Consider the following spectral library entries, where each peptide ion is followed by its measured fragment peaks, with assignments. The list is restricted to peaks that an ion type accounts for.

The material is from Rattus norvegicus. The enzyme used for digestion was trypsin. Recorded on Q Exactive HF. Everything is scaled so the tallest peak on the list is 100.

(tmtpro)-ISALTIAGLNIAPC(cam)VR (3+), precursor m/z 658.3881
{175.119, 15%} [y1]
{305.215, 14%} [intact tag]
{418.299, 29%} [b1]
{514.244, 15%} [y4-17]
{531.271, 49%} [y4]
{576.368, 42%} [b3]
{602.308, 56%} [y5]
{689.453, 48%} [b4]
{715.393, 29%} [y6]
{772.489, 99%} [b5-18]
{790.500, 100%} [b5]
{829.435, 52%} [y7]
{885.573, 32%} [b6-18]
{942.519, 12%} [y8]
{974.622, 17%} [b7]
{999.541, 46%} [y9]
{1031.643, 17%} [b8]
{1070.578, 28%} [y10]
Probability correct: 99%

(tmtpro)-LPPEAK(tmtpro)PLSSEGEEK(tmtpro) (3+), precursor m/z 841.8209
{305.215, 16%} [intact tag]
{390.304, 19%} [a1]
{418.299, 63%} [b1]
{451.320, 12%} [y1]
{580.363, 4%} [y2]
{730.442, 2%} [internal-PEAK(tmtpro)]
{741.448, 2%} [b4]
{766.427, 9%} [y4]
{827.496, 19%} [internal-PPEAK(tmtpro)]
{895.470, 3%} [y5]
{982.501, 6%} [y6]
{1069.535, 9%} [y7]
{1244.787, 13%} [b6]
{1261.664, 3%} [y9-18]
{1279.672, 32%} [y9]
{1454.923, 3%} [b8]
{1541.954, 3%} [b9]
{1711.975, 4%} [y10]
{1783.011, 5%} [y11]
{1912.049, 2%} [y12]
{2009.108, 12%} [y13]
{2088.153, 6%} [y14-18]
{2106.160, 100%} [y14]
Probability correct: 99%

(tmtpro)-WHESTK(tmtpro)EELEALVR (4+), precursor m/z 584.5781
{110.071, 87%} [immonium H]
{159.092, 100%} [immonium W]
{175.119, 72%} [y1]
{305.215, 22%} [intact tag]
{458.309, 57%} [y4]
{587.351, 55%} [y5]
{700.436, 67%} [y6]
{829.478, 62%} [y7]
{958.521, 76%} [y8]
{1390.823, 24%} [y9]
{1489.793, 13%} [b7-17]
{1491.872, 18%} [y10]
{1618.836, 17%} [b8-17]
{1635.861, 12%} [b8]
{1689.936, 31%} [y12-18]
{1860.965, 12%} [b10-17]
{1877.990, 12%} [b10]
{1931.997, 12%} [b11-17]
{1949.025, 15%} [b11]
{2335.289, 51%} [p]
Probability correct: 99%

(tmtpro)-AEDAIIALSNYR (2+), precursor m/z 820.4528
{136.076, 7%} [immonium Y]
{158.092, 2%} [y1-17]
{175.119, 11%} [y1]
{305.215, 8%} [intact tag]
{348.257, 7%} [a1]
{376.252, 4%} [b1]
{505.296, 2%} [b2]
{539.257, 3%} [y4]
{620.321, 8%} [b3]
{691.359, 8%} [b4]
{723.379, 4%} [y6]
{804.443, 14%} [b5]
{811.447, 3%} [p-18^2+]
{836.465, 4%} [y7]
{917.529, 8%} [b6]
{988.567, 5%} [b7]
{1020.585, 26%} [y9]
{1135.614, 6%} [y10]
{1264.656, 6%} [y11]
{1639.898, 100%} [p]
Probability correct: 99%